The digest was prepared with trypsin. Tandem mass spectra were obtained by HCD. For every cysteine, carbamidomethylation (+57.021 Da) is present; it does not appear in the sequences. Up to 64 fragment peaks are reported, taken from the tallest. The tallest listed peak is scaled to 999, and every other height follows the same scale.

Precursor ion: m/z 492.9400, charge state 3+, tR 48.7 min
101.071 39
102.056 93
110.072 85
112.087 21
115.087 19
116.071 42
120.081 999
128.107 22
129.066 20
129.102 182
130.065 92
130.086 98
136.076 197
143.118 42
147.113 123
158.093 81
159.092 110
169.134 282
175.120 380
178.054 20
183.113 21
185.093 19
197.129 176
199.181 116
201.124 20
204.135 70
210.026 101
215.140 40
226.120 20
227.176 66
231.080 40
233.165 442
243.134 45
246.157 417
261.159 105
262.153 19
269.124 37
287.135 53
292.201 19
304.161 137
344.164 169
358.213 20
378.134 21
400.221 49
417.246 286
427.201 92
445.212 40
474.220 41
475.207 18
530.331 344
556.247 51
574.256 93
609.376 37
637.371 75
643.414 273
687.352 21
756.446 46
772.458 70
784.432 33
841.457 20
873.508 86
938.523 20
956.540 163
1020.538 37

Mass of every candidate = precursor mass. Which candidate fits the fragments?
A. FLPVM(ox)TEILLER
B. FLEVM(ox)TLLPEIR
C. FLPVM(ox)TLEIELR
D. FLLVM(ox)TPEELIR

Selected: A, FLPVM(ox)TEILLER. Matched b and y ions by option: 10 for A, 3 for B, 8 for C and 3 for D.

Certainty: 0.90
Peaks accounted for:
immonium E	102.056
immonium R-NH3	112.087
immonium F	120.081
y1-NH3	158.093
internal PV-CO	169.134
y1	175.120
internal PV	197.129
internal IL-CO	199.181
internal EI-CO	215.140
internal IL	227.176
a2	233.165
internal EI	243.134
b2	261.159
y2-NH3	287.135
y2	304.161
internal PVM(ox)	344.164
b3	358.213
internal M(ox)TE	378.134
y3-NH3	400.221
y3	417.246
internal PVM(ox)T	445.212
y4	530.331
internal PVM(ox)TE	574.256
y5	643.414
b6-H2O	687.352
y6	772.458
y7	873.508
y8-CH4SO	956.540
y8	1020.538